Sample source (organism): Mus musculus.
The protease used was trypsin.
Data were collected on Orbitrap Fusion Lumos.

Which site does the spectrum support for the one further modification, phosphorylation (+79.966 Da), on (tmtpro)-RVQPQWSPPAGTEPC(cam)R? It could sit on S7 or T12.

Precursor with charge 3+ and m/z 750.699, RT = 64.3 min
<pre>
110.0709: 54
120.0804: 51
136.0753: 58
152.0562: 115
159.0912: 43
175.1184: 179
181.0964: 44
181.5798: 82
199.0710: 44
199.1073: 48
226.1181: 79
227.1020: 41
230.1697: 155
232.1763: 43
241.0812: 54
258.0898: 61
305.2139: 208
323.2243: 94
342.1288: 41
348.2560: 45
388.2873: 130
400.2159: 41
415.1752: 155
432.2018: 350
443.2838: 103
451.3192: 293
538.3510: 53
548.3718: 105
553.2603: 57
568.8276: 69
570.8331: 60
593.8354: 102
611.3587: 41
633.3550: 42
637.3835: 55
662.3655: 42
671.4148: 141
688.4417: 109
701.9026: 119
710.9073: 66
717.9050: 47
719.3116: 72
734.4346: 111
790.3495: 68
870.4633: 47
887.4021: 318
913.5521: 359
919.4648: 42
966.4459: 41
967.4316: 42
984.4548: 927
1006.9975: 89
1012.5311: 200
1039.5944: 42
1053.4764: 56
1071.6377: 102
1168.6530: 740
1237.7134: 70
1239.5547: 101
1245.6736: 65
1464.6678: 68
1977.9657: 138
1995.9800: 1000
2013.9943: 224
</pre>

S7 carries the modification: (tmtpro)-RVQPQWS(ph)PPAGTEPC(cam)R. It is S7, and not T12, that fits y6 at 719.3116, y8 at 887.4021 and y9 at 984.4548.

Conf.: confident
Fragment matches:
y1	175.1184
y3	432.2018
y6	719.3116
y7	790.3495
y8	887.4021
y9	984.4548
b3	688.4417
b5	913.5521
y3-NH3	415.1752
y9-H2O	966.4459
y9-NH3	967.4316
y10-H3PO4	1053.4764
y11-H3PO4	1239.5547
y13-H3PO4	1464.6678
b3-NH3	671.4148
b7-H3PO4	1168.6530
b8-H3PO4²⁺	633.3550
internal-EP-CO	199.1073
internal-QP	226.1181
internal-EP	227.1020
internal-PC(cam)	258.0898
internal-PPAGTE	553.2603
imm. W	159.0912
tag ion	305.2139